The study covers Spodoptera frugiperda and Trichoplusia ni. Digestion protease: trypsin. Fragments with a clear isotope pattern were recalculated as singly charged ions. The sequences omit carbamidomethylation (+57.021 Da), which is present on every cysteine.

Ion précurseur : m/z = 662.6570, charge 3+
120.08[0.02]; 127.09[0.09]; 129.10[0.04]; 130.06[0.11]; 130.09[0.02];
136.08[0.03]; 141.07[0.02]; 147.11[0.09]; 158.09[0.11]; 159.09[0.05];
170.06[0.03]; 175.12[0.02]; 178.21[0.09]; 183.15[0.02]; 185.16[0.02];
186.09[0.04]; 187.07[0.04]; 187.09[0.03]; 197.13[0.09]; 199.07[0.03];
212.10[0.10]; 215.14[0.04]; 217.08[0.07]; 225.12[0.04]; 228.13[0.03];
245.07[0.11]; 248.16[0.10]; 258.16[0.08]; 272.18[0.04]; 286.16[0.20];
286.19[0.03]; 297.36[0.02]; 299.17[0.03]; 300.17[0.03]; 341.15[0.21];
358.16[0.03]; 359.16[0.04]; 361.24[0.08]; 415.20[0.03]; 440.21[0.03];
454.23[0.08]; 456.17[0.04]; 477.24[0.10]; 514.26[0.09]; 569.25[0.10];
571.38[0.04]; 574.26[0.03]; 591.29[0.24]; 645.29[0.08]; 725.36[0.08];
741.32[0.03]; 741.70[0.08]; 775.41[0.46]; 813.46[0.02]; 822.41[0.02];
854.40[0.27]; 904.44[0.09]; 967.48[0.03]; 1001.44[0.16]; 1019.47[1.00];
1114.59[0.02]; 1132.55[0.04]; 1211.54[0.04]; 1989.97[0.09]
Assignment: VWLDPNEIN(+0.98)EIANTNSR
Probability correct: 99%
Other contenders: nothing close
Mods: deamidation on N9; Monoisotopic mass: 1984.9490 Da; Precursor error: +0.1 ppm; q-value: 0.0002; Observed mass: 1984.949 Da; Order not fixed by the main ion series: V1-W2, L3-D4, P5-N6, I11-A12, T14-S16
Matched peaks: y1-NH3 158.09, W immonium 159.09, y1 175.12, internal-AN 186.09, internal-PN 212.10, internal-N(+0.98)E-CO 217.08, internal-N(+0.98)E 245.07, a2 258.16, internal-WL-CO 272.18, b2 286.16, internal-IAN 299.17, internal-WL 300.17, internal-PNE 341.15, internal-EIN(+0.98) 358.16, y3-NH3 359.16, internal-WLD 415.20, internal-LDPN 440.21, internal-PNEI 454.23, internal-DPNE 456.17, y4 477.24, b4 514.26, internal-PNEIN(+0.98) 569.25, y5-NH3 574.26, y5 591.29, y6-NH3 645.29, b6 725.36, y7 775.41, b7 854.40, y8 904.44, b8 967.48, y9-H2O 1001.44, y9 1019.47, y10 1132.55, b10 1211.54